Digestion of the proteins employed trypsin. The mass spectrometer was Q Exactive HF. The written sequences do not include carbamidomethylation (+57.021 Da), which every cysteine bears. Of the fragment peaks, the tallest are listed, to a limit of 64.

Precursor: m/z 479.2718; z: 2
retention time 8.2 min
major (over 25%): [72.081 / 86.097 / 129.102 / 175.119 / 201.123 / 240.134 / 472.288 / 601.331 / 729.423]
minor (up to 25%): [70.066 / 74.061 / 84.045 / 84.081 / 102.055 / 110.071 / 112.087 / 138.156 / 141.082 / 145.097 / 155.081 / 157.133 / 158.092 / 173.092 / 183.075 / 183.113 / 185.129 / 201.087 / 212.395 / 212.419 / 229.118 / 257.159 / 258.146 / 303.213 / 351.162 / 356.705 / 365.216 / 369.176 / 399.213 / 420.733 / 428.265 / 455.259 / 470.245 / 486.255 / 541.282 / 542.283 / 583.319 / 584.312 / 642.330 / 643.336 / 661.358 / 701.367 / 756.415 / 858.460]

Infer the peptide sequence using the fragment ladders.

Neutral mass 956.529 Da (precursor m/z 479.2718, 2+).

y series, read from the C-terminus, beginning at water plus a proton (19.018):
y1 175.119: +156.101 = R
y(n) 472.288: +297.169 = residues not identified by this step
y(n) 601.331: +129.043 = E
y(n) 729.423: +128.092 = K
y(n) 858.460: +129.037 = E
The whole peptide (MH+) lies 99.08 above the last y ion, matching V

b series, reading in from the N-terminus, initial value a proton (1.007):
b2 229.118: +228.111 = a gap, perhaps D + L/I, or E + V, or M + P
b4 486.255: +257.137 = a gap, perhaps E + K, or R + T

Together the steps give VEKE[297.169 Da]R, with each open stretch written as its mass.

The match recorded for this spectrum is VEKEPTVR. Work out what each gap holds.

297.169 Da is PTV, whose residues add up to 297.169.
The whole peptide comes to 956.529 Da, against 956.529 measured.

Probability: 0.99
Annotation: P immonium at 70.066 | V immonium at 72.081 | T immonium at 74.061 | E-H2O immonium at 84.045 | K-NH3 immonium at 84.081 | E immonium at 102.055 | R-NH3 immonium at 112.087 | y1-NH3 at 158.092 | y1 at 175.119 | a2 at 201.123 | b2 at 229.118 | int EK-H2O at 240.134 | y2-NH3 at 257.159 | int EK at 258.146 | y6-NH3(2+) at 356.705 | y6(2+) at 365.216 | y7-H2O(2+) at 420.733 | y4-NH3 at 455.259 | y4 at 472.288 | b4 at 486.255 | y5 at 601.331 | y6 at 729.423 | y7 at 858.460